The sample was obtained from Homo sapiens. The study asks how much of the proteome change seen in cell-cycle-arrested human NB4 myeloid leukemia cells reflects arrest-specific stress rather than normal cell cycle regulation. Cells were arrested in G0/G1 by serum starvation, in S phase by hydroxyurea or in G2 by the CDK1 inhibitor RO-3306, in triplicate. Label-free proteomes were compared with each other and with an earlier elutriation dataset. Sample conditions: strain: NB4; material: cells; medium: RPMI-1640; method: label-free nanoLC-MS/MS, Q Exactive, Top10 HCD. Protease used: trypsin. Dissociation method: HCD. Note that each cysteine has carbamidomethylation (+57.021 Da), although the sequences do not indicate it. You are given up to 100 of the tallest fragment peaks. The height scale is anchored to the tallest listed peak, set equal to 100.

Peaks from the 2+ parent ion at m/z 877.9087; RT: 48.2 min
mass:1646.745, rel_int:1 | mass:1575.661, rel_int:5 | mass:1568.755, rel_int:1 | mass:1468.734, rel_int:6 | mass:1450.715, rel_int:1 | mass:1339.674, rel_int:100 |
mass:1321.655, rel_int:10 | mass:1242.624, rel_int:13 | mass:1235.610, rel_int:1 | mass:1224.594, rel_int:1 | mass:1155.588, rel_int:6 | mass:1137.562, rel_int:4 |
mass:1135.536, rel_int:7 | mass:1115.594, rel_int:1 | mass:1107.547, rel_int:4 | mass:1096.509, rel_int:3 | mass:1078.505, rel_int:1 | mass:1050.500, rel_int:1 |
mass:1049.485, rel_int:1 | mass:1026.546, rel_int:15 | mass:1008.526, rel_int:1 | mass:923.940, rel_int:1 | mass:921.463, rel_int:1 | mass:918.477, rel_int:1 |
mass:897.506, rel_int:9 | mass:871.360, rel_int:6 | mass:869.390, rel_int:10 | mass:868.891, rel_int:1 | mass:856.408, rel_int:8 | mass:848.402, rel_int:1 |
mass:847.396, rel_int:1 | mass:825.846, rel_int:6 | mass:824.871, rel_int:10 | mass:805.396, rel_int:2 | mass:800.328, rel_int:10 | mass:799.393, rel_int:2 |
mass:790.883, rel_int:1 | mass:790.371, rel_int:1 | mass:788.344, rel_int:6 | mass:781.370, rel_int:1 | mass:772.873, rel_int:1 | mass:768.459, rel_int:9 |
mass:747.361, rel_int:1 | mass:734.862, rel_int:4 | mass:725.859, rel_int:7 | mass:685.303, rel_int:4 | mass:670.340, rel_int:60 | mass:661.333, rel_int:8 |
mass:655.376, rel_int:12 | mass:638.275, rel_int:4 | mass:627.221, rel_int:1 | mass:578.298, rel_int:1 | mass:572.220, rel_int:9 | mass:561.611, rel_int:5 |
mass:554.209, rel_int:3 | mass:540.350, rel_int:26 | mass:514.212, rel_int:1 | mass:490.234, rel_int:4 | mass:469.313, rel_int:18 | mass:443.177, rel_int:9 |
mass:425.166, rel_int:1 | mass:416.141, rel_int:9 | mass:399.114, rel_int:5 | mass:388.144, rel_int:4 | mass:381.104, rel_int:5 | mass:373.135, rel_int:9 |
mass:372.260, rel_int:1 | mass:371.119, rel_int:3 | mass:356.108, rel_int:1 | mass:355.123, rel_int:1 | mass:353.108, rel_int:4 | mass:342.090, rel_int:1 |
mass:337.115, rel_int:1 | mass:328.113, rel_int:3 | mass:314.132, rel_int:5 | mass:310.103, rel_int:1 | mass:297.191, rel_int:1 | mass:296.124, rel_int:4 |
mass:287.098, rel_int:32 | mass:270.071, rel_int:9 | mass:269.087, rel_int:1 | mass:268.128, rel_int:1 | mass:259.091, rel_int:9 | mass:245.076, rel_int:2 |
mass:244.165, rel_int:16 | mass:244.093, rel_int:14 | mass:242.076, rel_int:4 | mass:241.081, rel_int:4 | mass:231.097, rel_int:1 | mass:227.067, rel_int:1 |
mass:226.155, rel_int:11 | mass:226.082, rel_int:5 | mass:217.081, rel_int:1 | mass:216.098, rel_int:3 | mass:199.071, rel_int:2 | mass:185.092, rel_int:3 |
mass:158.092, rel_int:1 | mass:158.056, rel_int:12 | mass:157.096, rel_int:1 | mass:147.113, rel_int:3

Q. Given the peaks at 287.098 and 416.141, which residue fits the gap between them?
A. The match is glutamate (E): gap 129.043, residue mass 129.043.

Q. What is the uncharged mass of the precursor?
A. 1753.803 Da, from (m/z − 1.00728) × 2.

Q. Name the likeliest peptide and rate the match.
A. (carb)-NEEPSEEEIDAPKPK [0.99]

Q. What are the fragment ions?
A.
147.11	y1
157.10	internal PS-CO
158.06	b1
185.09	internal PS
199.07	internal SE-H2O
217.08	internal SE
226.16	y2-H2O
231.10	internal EE-CO
241.08	internal EE-H2O
244.17	y2
259.09	internal EE
269.09	b2-H2O
270.07	b2-NH3
287.10	b2
296.12	internal EPS-H2O
297.19	internal APK
314.13	internal EPS
372.26	y3
388.14	a3
399.11	b3-NH3
416.14	b3
443.18	internal EEPS
469.31	y4
540.35	y5
572.22	internal PSEEE
578.30	y10²⁺
655.38	y6
661.33	y12-H2O²⁺
670.34	y12²⁺
685.30	internal PSEEEI
725.86	y13-H2O²⁺
734.86	y13²⁺
768.46	y7
790.37	y14-H2O²⁺
869.39	parent-NH3²⁺
897.51	y8
1008.53	y9-H2O
1026.55	y9
1155.59	y10
1242.62	y11
1321.66	y12-H2O
1339.67	y12
1450.72	y13-H2O

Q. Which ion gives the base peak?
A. For m/z 1339.674, the assignment is y12: the last 12 residues (PSEEEIDAPKPK), charge 1+.

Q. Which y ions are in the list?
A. y1, y2, y3, y4, y5, y6, y7, y8, y9, y10, y11, y12 and y13.

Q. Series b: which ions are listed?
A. b1, b2 and b3.

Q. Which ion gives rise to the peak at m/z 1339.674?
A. m/z 1339.674, ion y12, the last 12 residues (PSEEEIDAPKPK), charge 1+.